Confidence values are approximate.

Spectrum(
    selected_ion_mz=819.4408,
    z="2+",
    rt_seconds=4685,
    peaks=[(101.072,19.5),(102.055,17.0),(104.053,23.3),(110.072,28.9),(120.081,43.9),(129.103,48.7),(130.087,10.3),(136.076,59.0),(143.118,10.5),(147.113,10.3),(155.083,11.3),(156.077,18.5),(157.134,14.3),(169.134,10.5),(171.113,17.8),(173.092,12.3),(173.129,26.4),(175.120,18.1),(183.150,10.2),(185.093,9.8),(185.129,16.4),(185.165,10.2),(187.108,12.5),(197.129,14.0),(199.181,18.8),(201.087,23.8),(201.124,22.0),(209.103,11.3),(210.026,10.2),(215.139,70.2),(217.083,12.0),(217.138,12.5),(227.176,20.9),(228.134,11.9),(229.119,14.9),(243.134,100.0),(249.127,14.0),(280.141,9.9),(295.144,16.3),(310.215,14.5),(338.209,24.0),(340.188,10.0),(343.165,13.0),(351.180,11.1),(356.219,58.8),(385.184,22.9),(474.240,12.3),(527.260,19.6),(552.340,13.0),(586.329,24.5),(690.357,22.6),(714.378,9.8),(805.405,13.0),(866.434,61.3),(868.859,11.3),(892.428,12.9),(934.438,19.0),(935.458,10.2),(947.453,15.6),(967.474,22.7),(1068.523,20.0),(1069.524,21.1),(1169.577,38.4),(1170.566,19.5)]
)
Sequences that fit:
#1 ELLLTTTPEIAAHASA - high
PTMs: none; Intensity explained: 40%; Precursor neutral mass: 1636.867 Da; Termini: one end was not made by the enzyme
Annotation: a1 (102.06), immonium H (110.07), a2 (215.14), b2 (243.13), internal AAH (280.14), b3-H2O (338.21), internal PEI (340.19), internal AAHA (351.18), b3 (356.22), y4 (385.18), y6 (527.26), b5-H2O (552.34), y9 (866.43), y10 (967.47), y11 (1068.52), y11 isotope (1069.52), y12 (1169.58)

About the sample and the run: Sample organism: Marchantia polymorpha. Proteins were cut into peptides with trypsin. These are HCD spectra acquired on Q Exactive.